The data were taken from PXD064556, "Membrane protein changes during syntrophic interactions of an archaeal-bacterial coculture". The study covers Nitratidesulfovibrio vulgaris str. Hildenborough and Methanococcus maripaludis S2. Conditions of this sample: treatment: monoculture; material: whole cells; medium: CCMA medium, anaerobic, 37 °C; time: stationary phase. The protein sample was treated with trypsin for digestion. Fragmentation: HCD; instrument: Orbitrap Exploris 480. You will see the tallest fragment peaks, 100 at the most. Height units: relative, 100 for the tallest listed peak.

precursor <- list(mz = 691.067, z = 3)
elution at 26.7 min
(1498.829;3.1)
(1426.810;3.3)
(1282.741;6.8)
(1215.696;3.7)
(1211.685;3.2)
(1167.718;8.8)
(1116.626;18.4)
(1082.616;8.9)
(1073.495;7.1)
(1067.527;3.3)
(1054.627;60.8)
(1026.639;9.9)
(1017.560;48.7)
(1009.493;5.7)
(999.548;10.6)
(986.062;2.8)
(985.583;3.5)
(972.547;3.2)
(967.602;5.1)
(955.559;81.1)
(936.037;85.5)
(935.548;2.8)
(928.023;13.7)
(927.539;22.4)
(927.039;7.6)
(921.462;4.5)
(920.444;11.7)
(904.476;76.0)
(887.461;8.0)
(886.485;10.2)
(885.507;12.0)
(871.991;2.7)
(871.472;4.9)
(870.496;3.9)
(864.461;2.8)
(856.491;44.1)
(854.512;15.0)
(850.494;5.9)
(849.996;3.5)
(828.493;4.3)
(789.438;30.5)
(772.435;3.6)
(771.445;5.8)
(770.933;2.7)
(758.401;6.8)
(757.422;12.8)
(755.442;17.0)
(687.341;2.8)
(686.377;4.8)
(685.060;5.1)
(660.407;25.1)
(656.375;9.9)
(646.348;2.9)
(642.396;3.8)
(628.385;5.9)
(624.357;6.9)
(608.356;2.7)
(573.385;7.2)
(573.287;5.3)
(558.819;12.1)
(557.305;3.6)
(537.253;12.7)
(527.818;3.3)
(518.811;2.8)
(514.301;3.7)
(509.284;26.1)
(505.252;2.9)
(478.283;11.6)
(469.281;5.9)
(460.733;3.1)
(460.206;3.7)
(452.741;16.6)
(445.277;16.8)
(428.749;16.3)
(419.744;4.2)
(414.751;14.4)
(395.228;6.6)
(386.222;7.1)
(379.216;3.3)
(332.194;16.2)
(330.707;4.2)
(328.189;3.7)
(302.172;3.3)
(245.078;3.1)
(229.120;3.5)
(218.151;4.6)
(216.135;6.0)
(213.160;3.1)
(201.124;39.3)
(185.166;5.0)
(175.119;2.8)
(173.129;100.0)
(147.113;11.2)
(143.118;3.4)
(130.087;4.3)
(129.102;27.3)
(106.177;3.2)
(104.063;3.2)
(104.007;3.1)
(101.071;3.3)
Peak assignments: y1-H2O = 129.102, y1-NH3 = 130.087, y1 = 147.113, a2 = 173.129, VI-CO internal = 185.166, b2 = 201.124, VI internal = 213.160, SK internal = 216.135, y2 = 218.151, ID internal = 229.120, DE internal = 245.078, b3 = 302.172, VID internal = 328.189, y6²⁺ = 330.707, y3 = 332.194, b7²⁺ = 379.216, y7-H2O²⁺ = 386.222, y7²⁺ = 395.228, b8-H2O²⁺ = 419.744, b8²⁺ = 428.749, y4 = 445.277, y8²⁺ = 452.741, DESK internal = 460.206, b9-H2O²⁺ = 469.281, b9²⁺ = 478.283, y9²⁺ = 509.284, b10-H2O²⁺ = 518.811, b10²⁺ = 527.818, y10²⁺ = 558.819, y11²⁺ = 608.356, y17³⁺ = 624.357, b6 = 642.396, y6 = 660.407, prec-H2O³⁺ = 685.060, b7 = 757.422, y7-H2O = 771.445, a8 = 828.493, y15²⁺ = 849.996, y15²⁺ M+1 = 850.494, b8 = 856.491, b16²⁺ = 870.496, y16²⁺ = 885.507, y8 = 904.476, y17-H2O²⁺ = 927.039, y17²⁺ = 936.037, b9 = 955.559, y9-H2O = 999.548, y9 = 1017.560, a10 = 1026.639, b10 = 1054.627, y10 = 1116.626, b11 = 1167.718, y11 = 1215.696, b12 = 1282.741, b14 = 1498.829
Sequences that fit:
#1 TVTAIRDVVVIDESKINAK - high
Monoisotopic mass: 2070.1685 Da | Matched intensity: 75% | Species: Methanococcus maripaludis | Neutral mass: 2070.179 Da | Order not shown by the fragments: T1-V2, I5-R6